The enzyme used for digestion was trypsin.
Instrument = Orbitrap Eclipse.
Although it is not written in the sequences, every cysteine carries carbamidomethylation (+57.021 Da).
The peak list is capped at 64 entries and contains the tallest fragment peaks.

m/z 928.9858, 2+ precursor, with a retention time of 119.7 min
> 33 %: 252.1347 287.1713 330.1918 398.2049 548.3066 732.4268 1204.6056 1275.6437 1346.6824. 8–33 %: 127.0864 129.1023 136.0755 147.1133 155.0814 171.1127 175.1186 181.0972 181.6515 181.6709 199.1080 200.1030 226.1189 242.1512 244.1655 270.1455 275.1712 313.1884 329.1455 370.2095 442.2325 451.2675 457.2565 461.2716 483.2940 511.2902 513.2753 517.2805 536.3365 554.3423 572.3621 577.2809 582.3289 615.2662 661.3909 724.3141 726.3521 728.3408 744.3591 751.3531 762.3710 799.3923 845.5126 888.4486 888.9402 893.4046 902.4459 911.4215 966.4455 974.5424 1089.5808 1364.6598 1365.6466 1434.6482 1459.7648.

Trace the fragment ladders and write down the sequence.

Taking the precursor at m/z 928.9858 with its charge of 2+, we get a neutral mass of 1855.957 Da.

We read the y series from the C-terminus, starting from water plus a proton (19.018):
y1 147.1133: +128.0955 = K
y? 275.1712: +128.0579 = maybe Q, or A + G; order not shown
y? 461.2716: +186.1004 = maybe S + V; order not shown
y? 548.3066: +87.0350 = S
y? 661.3909: +113.0843 = L/I
y? 732.4268: +71.0359 = A
y? 845.5126: +113.0858 = L/I
y? 974.5424: +129.0298 = E
y? 1089.5808: +115.0384 = D
y? 1204.6056: +115.0248 = D
y? 1275.6437: +71.0381 = A
y? 1346.6824: +71.0387 = A
y? 1459.7648: +113.0824 = L/I
From the last y ion to the whole peptide (MH+): 397.20 = a gap that this step does not resolve

b series (read from the N-terminus; start 1.007, a proton):
b2 199.1080: +198.1007 = maybe P + T; order not shown
b3 270.1455: +71.0375 = A
b4 398.2049: +128.0594 = Q
b5 511.2902: +113.0853 = L/I
b6 582.3289: +71.0387 = A

Combined: [gap 198.1007]AQLAADDELALS[gap 186.1004][gap 128.0579]K. These steps give only the mass of each gap. L = Leu or Ile.

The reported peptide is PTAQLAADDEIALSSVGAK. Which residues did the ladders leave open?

198.1007 = PT (calculated 198.100)
186.1004 = SV (calculated 186.100)
128.0579 = GA (calculated 128.059)
Whole peptide: calculated 1855.953 Da, measured 1855.957.

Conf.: almost certain
Identified fragments: [(129.1023, "y_1-18"), (147.1133, "y_1"), (171.1127, "a_2"), (181.0972, "b_2-18"), (199.1080, "b_2"), (200.1030, "AQ internal"), (242.1512, "a_3"), (252.1347, "b_3-18"), (270.1455, "b_3"), (275.1712, "y_3"), (313.1884, "AQL internal"), (370.2095, "a_4"), (398.2049, "b_4"), (461.2716, "y_5"), (483.2940, "a_5"), (511.2902, "b_5"), (548.3066, "y_6"), (582.3289, "b_6"), (661.3909, "y_7"), (732.4268, "y_8"), (845.5126, "y_9"), (974.5424, "y_10"), (1089.5808, "y_11"), (1204.6056, "y_12"), (1275.6437, "y_13"), (1346.6824, "y_14"), (1459.7648, "y_15")]